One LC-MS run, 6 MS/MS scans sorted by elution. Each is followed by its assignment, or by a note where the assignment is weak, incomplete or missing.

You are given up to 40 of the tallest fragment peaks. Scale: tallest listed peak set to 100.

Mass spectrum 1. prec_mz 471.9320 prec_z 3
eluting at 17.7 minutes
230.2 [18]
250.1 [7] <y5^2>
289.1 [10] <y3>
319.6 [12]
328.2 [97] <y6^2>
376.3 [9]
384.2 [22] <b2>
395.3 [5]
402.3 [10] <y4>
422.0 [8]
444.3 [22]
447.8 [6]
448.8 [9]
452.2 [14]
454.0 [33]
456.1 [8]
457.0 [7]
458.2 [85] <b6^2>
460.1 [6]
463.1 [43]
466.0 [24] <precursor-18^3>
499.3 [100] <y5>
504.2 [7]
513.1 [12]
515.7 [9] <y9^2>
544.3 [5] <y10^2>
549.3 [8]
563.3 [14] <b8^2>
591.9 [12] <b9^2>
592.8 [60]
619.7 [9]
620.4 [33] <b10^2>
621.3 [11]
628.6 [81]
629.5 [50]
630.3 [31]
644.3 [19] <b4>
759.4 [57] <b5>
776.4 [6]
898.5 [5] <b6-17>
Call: (+229.16)-PGPYDRPIGGR
Reliability: very strong
Close rivals: none
Calculated mass: 1412.7727 Da
Taxon: Homo sapiens
Order not shown by the fragments: P3-Y4

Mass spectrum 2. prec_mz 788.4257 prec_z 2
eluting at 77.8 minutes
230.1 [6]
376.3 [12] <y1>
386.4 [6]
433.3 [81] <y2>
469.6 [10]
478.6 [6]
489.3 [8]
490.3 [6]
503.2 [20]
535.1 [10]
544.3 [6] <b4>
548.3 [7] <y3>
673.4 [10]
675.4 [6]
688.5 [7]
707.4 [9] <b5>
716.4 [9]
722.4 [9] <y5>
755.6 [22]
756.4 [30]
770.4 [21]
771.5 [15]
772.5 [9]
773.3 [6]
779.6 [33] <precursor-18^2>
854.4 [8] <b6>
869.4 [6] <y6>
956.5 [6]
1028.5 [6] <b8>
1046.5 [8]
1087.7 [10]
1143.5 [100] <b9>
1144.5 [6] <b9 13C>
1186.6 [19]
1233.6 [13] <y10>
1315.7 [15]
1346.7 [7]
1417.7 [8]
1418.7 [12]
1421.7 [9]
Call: (+229.16)-LGSGYFSSN(+0.98)GK(+229.16)
Reliability: very strong
Close rivals: none
Calculated mass: 1574.8346 Da
Taxon: Homo sapiens
Order not shown by the fragments: G2-G4

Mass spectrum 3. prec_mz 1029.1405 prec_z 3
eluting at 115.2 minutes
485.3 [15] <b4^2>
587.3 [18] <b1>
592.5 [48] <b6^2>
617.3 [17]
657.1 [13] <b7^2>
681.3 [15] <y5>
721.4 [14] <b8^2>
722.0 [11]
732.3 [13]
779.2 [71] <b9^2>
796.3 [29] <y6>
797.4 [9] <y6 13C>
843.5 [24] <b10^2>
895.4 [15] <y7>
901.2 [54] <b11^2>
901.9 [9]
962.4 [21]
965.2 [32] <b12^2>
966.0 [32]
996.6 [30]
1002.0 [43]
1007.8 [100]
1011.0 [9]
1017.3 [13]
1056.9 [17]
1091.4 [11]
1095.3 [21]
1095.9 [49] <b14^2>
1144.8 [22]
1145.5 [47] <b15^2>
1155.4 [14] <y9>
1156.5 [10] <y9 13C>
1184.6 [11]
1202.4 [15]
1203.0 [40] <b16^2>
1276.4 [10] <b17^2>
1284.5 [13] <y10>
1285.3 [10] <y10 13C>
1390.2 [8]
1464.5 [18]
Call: (+229.16)-K(+229.16)PVWVDEEDEDEEMVDM(+15.99)MNNR at M+1
Reliability: weak
Close rivals: (+229.16)-K(+229.16)PVWVDEEDEDEEMVDMM(+15.99)NNR at M+1 [weak]
Positional isomers that this scan does not fully resolve.
Taxon: Homo sapiens

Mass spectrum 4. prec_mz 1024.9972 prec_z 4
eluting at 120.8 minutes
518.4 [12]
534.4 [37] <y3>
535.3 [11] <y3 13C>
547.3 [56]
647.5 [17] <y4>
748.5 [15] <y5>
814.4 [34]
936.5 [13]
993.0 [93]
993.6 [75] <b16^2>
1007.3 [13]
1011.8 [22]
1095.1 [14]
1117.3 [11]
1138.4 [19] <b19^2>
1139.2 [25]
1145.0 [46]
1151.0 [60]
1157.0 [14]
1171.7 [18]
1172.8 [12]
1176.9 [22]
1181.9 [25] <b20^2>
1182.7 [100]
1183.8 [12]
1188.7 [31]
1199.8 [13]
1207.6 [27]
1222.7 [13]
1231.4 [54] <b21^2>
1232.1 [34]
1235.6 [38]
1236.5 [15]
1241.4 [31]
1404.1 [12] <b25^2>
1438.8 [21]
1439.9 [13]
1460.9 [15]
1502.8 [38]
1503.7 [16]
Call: (+229.16)-SDSSEGFLQLPHQDSQDSSSVGSNSLEDGQTLGTK(+229.16) at M+1
Reliability: moderate
Close rivals: (+229.16)-SDSSEGFLQLPHQDSQ(+0.98)DSSSVGSNSLEDGQTLGTK(+229.16) [very weak]; (+229.16)-SDSSEGFLQLPHQ(+0.98)DSQDSSSVGSNSLEDGQTLGTK(+229.16) [very weak]

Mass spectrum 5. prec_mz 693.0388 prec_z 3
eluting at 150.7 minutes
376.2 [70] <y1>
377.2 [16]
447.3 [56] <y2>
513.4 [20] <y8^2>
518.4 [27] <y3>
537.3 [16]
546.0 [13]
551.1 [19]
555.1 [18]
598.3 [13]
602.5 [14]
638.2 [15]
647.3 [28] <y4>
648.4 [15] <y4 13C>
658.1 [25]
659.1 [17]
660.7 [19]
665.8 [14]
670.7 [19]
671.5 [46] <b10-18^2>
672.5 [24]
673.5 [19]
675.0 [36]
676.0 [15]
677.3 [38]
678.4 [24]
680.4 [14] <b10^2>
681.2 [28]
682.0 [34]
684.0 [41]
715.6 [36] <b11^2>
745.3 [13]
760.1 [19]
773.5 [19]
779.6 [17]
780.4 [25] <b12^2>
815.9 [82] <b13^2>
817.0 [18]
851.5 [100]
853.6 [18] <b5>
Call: (+229.16)-FN(+0.98)TLFAQGSYAEAAK(+229.16)
Reliability: strong
Close rivals: (+229.16)-FNTLFAQ(+0.98)GSYAEAAK(+229.16) [very weak]
Positional isomers that this scan does not fully resolve.
Calculated mass: 2076.0934 Da
Taxon: Homo sapiens
Order not shown by the fragments: F1-F5, A6-Q7, G8-Y10

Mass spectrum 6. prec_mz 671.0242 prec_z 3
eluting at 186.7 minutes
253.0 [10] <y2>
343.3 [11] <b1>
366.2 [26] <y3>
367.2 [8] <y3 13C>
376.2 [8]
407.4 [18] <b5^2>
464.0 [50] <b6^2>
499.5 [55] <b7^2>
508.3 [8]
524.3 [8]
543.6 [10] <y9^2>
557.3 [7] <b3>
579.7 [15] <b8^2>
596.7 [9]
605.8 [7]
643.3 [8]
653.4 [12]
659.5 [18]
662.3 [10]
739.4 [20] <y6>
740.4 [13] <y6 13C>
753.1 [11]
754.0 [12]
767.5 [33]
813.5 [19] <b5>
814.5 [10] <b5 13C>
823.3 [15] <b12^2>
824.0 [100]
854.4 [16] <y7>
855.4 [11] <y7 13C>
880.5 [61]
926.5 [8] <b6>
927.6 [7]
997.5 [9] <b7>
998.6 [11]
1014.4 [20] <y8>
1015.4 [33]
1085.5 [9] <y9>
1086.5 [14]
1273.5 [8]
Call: (+229.16)-IDVQQLAC(+57.02)DPYLLPH
Reliability: very strong
Close rivals: none
Calculated mass: 2010.0447 Da
Taxon: Homo sapiens
Order not shown by the fragments: D2-V3, P10-L12, P14-H15

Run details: Organism(s): Homo sapiens. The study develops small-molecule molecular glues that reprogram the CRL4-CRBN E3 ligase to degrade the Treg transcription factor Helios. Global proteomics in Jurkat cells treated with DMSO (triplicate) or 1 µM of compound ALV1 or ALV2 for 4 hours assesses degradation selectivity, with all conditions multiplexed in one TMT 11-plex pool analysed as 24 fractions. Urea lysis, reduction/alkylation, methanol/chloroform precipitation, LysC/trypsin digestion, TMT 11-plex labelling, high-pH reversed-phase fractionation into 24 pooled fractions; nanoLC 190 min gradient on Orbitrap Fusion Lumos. Sample details: run type: fraction series; strain: Jurkat; material: cells; health: T-cell acute lymphoblastic leukemia cell line; time: 4 hours; tmt channels: vehicle (DMSO) x3, ALV1 1 µM, ALV2 1 µM; fraction: 1. The sample was digested using trypsin. The instrument was Orbitrap Fusion Lumos, and the fragmentation method was CID. Fragment tolerance: 0.5 m/z.